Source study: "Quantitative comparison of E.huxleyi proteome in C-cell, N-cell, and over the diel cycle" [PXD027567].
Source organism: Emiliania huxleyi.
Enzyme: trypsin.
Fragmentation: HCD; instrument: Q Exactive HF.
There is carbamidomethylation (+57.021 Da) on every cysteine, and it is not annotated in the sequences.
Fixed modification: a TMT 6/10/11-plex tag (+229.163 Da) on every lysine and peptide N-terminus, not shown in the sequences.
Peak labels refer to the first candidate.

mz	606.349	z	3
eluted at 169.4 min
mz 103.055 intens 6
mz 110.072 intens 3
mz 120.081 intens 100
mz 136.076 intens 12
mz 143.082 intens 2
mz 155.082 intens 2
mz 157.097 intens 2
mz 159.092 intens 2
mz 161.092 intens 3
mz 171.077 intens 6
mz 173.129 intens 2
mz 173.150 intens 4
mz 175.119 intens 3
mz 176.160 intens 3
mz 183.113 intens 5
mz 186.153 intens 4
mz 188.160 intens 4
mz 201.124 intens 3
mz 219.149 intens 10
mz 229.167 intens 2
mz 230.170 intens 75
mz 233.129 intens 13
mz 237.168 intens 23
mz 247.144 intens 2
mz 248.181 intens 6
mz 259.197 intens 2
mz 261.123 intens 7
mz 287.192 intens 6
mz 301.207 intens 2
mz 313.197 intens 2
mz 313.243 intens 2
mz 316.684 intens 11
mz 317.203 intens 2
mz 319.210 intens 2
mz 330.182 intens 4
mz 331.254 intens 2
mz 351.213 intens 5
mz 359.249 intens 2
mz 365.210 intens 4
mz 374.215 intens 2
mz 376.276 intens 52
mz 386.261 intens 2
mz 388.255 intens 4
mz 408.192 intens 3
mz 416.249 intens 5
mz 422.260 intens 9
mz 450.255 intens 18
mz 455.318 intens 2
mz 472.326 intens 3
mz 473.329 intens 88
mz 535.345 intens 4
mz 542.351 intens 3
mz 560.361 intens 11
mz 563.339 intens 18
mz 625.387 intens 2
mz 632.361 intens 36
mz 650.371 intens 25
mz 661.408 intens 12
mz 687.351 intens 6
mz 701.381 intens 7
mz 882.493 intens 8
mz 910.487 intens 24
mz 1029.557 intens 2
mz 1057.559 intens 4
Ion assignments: [(376.276, "y1 +K"), (473.329, "y2 +P"), (237.168, "y2++"), (560.361, "y3 +S"), (661.408, "y4 +T"), (287.192, "b1 +G"), (450.255, "b2 +Y"), (563.339, "b3 +I"), (650.371, "b4 +S"), (910.487, "b6 +PY"), (1057.559, "b7 +F"), (359.249, "y1-NH3"), (455.318, "y2-H2O"), (542.351, "y3-H2O"), (632.361, "b4-H2O"), (259.197, "a1"), (422.260, "a2"), (535.345, "a3"), (882.493, "a6"), (1029.557, "a7"), (173.129, "internal IS-CO"), (183.113, "internal IS-H2O"), (201.124, "internal IS"), (219.149, "internal FV-CO"), (233.129, "internal PY-CO"), (247.144, "internal FV"), (261.123, "internal PY"), (408.192, "internal PYF"), (120.081, "Imm-F"), (136.076, "Imm-Y"), (230.170, "tag ion")]
Candidates: {"GYISPYFVTSPK": "99%"}
Elemental formula: C82[13C]8H135N15[15N]2O22 | Theoretical neutral mass: 1816.0177 Da | Bonds covered: 10 of 11 | Source protein: Heat shock protein 60 (EMIHUDRAFT_459873, R1D6F2) | Location: 239-250 | Protein's organism: Emiliania huxleyi | Observed mass: 1816.025 Da